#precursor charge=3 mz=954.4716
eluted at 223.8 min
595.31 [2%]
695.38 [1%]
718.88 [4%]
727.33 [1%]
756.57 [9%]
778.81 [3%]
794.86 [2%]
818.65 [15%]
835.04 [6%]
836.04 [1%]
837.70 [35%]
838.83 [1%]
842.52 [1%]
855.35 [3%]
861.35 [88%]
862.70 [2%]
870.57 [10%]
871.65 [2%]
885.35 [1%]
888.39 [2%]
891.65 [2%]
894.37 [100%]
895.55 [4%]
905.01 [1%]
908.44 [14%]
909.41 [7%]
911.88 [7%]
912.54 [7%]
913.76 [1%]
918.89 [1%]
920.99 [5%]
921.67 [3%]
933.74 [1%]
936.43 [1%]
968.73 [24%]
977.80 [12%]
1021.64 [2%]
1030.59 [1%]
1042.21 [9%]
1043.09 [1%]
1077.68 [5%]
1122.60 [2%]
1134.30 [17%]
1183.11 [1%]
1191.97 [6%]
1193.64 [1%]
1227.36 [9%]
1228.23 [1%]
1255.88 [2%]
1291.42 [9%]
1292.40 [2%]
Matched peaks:
b15-H2O 2+ 968.73
b18 2+ 1134.30
y9 908.44
b15 2+ 977.80
b13 2+ 870.57
b22 2+ 1291.42
b20 2+ 1227.36
b16 2+ 1042.21
b14-H2O 2+ 911.88
y9 iso1 909.41
b12 2+ 835.04
b19 2+ 1191.97
b14 2+ 920.99
b17 2+ 1077.68
b21 2+ 1255.88
Proposed sequence: (tmt)-LADVM(ox)EQHQEELATIEALDAGAVY (prob. 99%)
Formula: C121[13C]4H198N29[15N]O44S; Cleavages seen: 11 of 23; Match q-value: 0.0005; Specificity: one end was not made by the enzyme; Residues the ladder does not order: L1-L12, V23-Y24

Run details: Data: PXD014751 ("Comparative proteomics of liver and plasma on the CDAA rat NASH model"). Source organism: Rattus norvegicus. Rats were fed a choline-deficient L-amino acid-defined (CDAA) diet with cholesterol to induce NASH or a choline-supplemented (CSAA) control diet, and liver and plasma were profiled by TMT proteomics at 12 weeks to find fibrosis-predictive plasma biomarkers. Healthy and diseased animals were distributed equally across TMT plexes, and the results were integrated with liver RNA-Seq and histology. Experimental condition: strain: Han Wistar (RjHan:WI); time: 12 weeks on diet; diet: CDAA and CSAA animals mixed in one TMT plex. Digestion enzyme: trypsin. The mass spectrometer used was Orbitrap Fusion Lumos, with CID as the fragmentation method. Fragments were measured at unit resolution, so match them within 0.5 m/z.